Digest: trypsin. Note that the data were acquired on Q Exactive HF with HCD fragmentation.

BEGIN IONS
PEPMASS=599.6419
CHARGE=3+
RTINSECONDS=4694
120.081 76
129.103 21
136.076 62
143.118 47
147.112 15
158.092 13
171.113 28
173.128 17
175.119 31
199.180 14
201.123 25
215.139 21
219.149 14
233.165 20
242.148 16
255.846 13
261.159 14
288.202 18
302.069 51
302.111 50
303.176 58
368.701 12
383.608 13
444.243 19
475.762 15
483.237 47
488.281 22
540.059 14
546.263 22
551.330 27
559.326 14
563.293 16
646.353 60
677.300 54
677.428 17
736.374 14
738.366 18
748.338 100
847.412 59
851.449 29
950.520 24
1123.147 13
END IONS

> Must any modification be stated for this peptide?
No modification to report.

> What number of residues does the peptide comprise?
It contains 16 residues.

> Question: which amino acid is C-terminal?
Arginine, R.

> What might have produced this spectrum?
MTHLPTGIVVAMQDQR (almost certain, 99%)

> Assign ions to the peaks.
748.338 (y6); 847.412 (y7); 303.176 (y2); 677.300 (y5); 483.237 (b4); 175.119 (y1); 851.449 (b8); 950.520 (b9); 546.263 (y4); 738.366 (b7); 475.762 (b9(2+)); 158.092 (y1-17)

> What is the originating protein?
Peptide chain release factor 1 (prfA, A0A3Q8CLU8, Liquorilactobacillus nagelii), residues 247 to 262 (not unique: other genes encoding it, 1).

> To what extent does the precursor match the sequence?
Computed m/z 599.6430, giving -1.9 ppm error.

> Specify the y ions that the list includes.
y1, y2, y4, y5, y6 and y7.